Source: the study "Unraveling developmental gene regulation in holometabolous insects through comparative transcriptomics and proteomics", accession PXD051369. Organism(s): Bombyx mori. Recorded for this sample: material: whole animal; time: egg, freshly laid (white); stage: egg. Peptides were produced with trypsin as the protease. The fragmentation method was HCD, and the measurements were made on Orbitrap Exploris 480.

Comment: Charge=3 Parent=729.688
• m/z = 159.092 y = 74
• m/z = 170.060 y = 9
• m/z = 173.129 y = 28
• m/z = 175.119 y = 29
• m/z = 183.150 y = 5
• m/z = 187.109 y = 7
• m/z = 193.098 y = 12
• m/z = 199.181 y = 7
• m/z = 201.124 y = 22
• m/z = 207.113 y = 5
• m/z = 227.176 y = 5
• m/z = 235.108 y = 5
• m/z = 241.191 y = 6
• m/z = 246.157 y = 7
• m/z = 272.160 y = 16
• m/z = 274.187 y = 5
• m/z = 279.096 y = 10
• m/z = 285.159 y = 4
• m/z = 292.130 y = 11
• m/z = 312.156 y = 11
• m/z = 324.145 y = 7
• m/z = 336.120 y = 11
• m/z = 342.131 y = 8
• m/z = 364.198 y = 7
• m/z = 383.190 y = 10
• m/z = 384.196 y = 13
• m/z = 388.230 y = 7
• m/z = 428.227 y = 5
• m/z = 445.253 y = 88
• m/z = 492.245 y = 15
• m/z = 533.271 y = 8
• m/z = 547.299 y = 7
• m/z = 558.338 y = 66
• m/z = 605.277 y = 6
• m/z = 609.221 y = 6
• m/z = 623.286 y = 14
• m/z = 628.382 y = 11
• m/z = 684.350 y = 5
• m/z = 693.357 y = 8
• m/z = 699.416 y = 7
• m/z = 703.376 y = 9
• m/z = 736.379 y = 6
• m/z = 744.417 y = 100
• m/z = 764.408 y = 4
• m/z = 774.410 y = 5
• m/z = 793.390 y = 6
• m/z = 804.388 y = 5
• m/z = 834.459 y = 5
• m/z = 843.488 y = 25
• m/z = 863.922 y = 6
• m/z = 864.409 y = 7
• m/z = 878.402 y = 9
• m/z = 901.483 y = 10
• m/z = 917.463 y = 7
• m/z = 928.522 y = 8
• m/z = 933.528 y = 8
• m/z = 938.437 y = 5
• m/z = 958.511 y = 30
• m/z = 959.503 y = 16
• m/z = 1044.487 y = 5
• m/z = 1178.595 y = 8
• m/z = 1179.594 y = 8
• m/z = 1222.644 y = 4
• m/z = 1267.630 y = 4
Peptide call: SLAYM[Carbamidomethyl]LSDAGYDVWLGNVR
Reliability: tentative, 45%
Precursor neutral mass: 2186.042 Da
Assignments: 159.092 immonium W, 173.129 a2+, 175.119 y1+, 201.124 b2+, 207.113 int AY-CO, 235.108 int AY, 272.160 b3+, 274.187 y2+, 279.096 int YD, 292.130 int AGY, 336.120 int GYD, 364.198 y6-NH3++, 388.230 y3+, 428.227 y4-NH3+, 445.253 y4+, 558.338 y5+, 605.277 b5-H2O+, 623.286 b5+, 736.379 b6+, 744.417 y6+, 843.488 y7+, 938.437 b8+, 958.511 y8+, 1178.595 y10+, 1179.594 y10+ iso1